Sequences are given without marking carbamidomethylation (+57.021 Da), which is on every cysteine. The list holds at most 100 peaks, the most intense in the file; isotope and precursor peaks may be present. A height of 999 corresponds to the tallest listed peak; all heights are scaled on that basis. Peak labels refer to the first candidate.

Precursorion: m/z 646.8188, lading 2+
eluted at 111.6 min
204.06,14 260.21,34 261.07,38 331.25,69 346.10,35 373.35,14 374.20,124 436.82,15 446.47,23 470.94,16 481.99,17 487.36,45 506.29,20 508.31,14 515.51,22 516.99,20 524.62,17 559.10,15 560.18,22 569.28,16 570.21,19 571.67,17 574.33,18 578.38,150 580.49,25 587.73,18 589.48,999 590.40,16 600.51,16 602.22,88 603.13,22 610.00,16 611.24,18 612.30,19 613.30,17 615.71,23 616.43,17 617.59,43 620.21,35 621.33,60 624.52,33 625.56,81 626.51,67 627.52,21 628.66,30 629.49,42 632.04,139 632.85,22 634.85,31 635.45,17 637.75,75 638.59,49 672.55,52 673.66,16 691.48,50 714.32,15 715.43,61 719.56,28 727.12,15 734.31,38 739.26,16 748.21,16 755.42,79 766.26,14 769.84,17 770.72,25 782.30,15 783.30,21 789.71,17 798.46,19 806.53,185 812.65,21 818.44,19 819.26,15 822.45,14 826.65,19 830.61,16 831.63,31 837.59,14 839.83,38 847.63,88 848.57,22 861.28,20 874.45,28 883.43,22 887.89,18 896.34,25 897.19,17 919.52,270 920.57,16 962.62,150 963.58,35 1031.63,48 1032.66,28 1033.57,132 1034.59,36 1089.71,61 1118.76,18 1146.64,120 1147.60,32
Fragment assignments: 578.38 is y6, 691.48 is y7 +L, 806.53 is y8 +D, 919.52 is y9 +I, 261.07 is b2 +[+43.0058]-CG, 374.20 is b3 +I, 487.36 is b4 +I, 602.22 is b5 +D, 715.43 is b6 +L, 1146.64 is b11, 603.13 is b5 isotope, 920.57 is y9 isotope, 1147.60 is b11 isotope
Assignment: [+43.0058]-CGIIDLPYGGGK - high
Modifications: carbamylation on the N-terminus
Elemental formula: C56H89N15O18S
Calculated mass: 1291.6231 Da
From protein: Cryptic catabolic NAD-specific glutamate dehydrogenase GudB (gudB, P50735)
Organism: Bacillus subtilis
Measured neutral mass: 1291.623 Da
Residues whose order the peaks leave open: C1-G2, P7-G11

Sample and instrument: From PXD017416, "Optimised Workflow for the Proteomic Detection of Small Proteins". The sample was prepared from Bacillus subtilis subsp. subtilis str. 168. Proteolysis was carried out with trypsin. MS2 fragmentation method: CID. The fragment scans are low resolution (about ±0.5 m/z).